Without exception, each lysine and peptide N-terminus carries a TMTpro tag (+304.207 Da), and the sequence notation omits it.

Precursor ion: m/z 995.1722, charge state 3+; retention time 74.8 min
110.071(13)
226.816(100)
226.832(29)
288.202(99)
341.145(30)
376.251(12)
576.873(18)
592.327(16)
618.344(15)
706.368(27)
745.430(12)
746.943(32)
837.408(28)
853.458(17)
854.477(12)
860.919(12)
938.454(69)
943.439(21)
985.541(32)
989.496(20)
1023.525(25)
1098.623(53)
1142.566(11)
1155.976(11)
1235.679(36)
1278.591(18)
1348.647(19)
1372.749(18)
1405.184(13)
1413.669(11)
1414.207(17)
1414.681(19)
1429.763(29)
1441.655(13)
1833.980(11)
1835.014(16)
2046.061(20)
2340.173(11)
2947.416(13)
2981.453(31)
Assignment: ASENMTPQDYIGHHLNNLQLDLR
Confidence: high, 99%
Molecular formula: C122[13C]7H204N36[15N]2O41S; Calculated monoisotopic mass: 2982.4942 Da; Share of listed intensity explained: 68%; Precursor neutral mass: 2982.495 Da; Order not shown by the fragments: S2-E3, P7-D9, N16-D21
Annotated peaks: {"110.071": "Imm-H", "288.202": "y2", "341.145": "int. PQD", "376.251": "b1", "592.327": "b3", "618.344": "y10++", "706.368": "b4", "837.408": "b5", "853.458": "y14++", "854.477": "y7-NH3", "938.454": "b6", "943.439": "b14++", "985.541": "y8", "989.496": "parent-NH3+++", "1023.525": "y17++", "1098.623": "y9", "1235.679": "y10", "1278.591": "b9", "1348.647": "b21++", "1372.749": "y11", "1405.184": "b22++", "1413.669": "a10", "1414.681": "a10 isotope", "1429.763": "y12", "1441.655": "b10", "2046.061": "y17"}

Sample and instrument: Protease: trypsin. Instrument used: Orbitrap Fusion Lumos.